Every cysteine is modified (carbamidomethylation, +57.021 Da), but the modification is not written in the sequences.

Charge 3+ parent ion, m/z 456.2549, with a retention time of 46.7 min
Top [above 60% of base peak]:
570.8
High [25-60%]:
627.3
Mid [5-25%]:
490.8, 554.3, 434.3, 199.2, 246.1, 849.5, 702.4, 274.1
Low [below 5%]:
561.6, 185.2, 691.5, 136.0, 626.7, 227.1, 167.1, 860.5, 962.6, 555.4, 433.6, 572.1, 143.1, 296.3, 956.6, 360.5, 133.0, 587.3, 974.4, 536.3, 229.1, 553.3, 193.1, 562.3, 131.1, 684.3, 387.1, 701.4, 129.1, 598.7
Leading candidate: ILCLFR(+10)PQSGR(+10) (99%)
Mass error: -1.9 ppm
Share of listed intensity explained: 77%
Backbone bonds with an ion: 6 of 10
Source protein: 5-hydroxymethyl-dUMP N-hydrolase (DNPH1, O43598)
Protein positions: 115-125
Assigned peaks: y1-H2O at 167.1 | y1 at 185.2 | a2 at 199.2 | b2 at 227.1 | y7^2+ at 434.3 | y8^2+ at 490.8 | y5 at 554.3 | y5 iso1 at 555.4 | y9^2+ at 570.8 | y10^2+ at 627.3 | y6-H2O at 702.4 | y7-H2O at 849.5 | y8-H2O at 962.6

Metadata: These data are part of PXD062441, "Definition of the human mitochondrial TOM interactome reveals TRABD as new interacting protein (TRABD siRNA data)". The specimen is from Homo sapiens. Recorded for this sample: strain: HEK293 Flp-In T-REx; material: whole cell lysate; medium: SILAC DMEM high glucose with 10% dialyzed FBS; time: 72 h after siRNA transfection; silac mix: TRABD siRNA versus non-targeting siRNA. Digestion protease: trypsin. The instrument was Orbitrap Ascend, and the fragmentation method was HCD. Expect fragment mass errors of up to 0.5 m/z.